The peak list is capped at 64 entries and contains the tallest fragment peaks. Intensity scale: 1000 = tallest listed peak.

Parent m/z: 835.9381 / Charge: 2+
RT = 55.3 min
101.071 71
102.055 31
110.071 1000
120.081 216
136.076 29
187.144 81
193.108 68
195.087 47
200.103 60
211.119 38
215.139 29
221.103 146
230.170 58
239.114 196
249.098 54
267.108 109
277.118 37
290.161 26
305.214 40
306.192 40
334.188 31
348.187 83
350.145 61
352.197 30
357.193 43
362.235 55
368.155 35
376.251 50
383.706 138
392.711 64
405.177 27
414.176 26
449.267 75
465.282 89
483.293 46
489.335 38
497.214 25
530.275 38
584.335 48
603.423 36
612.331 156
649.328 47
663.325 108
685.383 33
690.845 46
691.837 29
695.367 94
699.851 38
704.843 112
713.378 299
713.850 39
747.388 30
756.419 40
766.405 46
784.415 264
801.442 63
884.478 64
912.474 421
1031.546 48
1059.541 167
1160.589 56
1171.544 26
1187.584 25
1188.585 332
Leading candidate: [+304.2071]-GSYTAQFEHTIL - very strong
Modifications: a TMTpro tag on the N-terminus
Formula: C70[13C]7H116N16[15N]2O23
Calculated monoisotopic mass: 1669.8636 Da
Precursor error: -1.2 ppm
Explained intensity: 83%
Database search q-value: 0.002
From protein: Methionine aminopeptidase 2 (METAP2, P50579)
Taxon: Homo sapiens
Cleavage: one end was not made by the enzyme
Ion assignments: 483.293 y(4); 530.275 y(9)++; 362.235 b(1); 449.267 b(2); 612.331 b(3); 713.378 b(4); 784.415 b(5); 912.474 b(6); 1059.541 b(7); 1188.585 b(8); 663.325 b(9)++; 713.850 b(10)++; 465.282 y(4)-H2O; 695.367 b(4)-H2O; 766.405 b(5)-H2O; 704.843 b(10)-H2O++; 584.335 a(3); 685.383 a(4); 756.419 a(5); 884.478 a(6); 1031.546 a(7); 1160.589 a(8); 187.144 internal-TI-CO; 200.103 internal-AQ; 211.119 internal-HT-CO; 215.139 internal-TI; 221.103 internal-HT-H2O; 239.114 internal-HT; 249.098 internal-EH-H2O; 267.108 internal-EH; 277.118 internal-FE; 334.188 internal-HTI-H2O; 350.145 internal-EHT-H2O; 352.197 internal-HTI; 368.155 internal-EHT; 405.177 internal-QFE; 414.176 internal-FEH; 101.071 imm. Q; 102.055 imm. E; 110.071 imm. H; 120.081 imm. F; 136.076 imm. Y; 305.214 whole tag

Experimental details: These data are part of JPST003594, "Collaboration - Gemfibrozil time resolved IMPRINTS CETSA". Sampled organism(s): Homo sapiens. PC3 cells treated with gemfibrozil or DMSO, heat-challenged at several temperatures, soluble proteins digested, TMT16 labelled and pooled per temperature, fractionated offline, analysed on a Q Exactive. Recorded for this sample: strain: PC3; fraction: 7. The digest was prepared with trypsin. MS/MS on Q Exactive, fragmentation by HCD.